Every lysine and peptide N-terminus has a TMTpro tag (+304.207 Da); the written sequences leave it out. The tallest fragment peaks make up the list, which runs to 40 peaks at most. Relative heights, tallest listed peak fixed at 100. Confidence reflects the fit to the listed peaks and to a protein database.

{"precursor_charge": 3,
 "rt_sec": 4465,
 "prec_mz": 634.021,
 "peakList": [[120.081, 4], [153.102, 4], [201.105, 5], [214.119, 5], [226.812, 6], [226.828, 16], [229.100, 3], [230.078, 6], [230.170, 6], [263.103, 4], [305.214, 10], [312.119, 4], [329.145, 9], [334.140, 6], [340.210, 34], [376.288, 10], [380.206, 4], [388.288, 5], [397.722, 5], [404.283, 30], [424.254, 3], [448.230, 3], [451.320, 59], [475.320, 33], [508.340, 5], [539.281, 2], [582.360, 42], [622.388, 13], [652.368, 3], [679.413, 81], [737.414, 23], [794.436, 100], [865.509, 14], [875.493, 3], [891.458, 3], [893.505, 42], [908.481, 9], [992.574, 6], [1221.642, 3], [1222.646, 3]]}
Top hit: VAFDGVVNDPMK
How sure: 99%
Mods: only the fixed ones
Chemical formula: C73[13C]14H140N16[15N]4O24S
Observed mass: 1899.041 Da
What each peak is: 451.320: y1, 582.360: y2, 679.413: y3, 340.210: y3++, 397.722: y4++, 908.481: y5, 404.283: b1, 475.320: b2, 622.388: b3, 737.414: b4, 794.436: b5, 893.505: b6, 992.574: b7, 1221.642: b9, 891.458: y5-NH3, 875.493: b6-H2O, 376.288: a1, 865.509: a6, 201.105: internal PM-CO, 214.119: internal VN, 229.100: internal PM, 230.078: internal ND, 263.103: internal FD, 329.145: internal VND, 334.140: internal AFD, 120.081: F immonium, 305.214: cleaved tag, 1222.646: b9 isotope

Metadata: Proteins were proteolysed with trypsin. Source instrument: Orbitrap Fusion Lumos.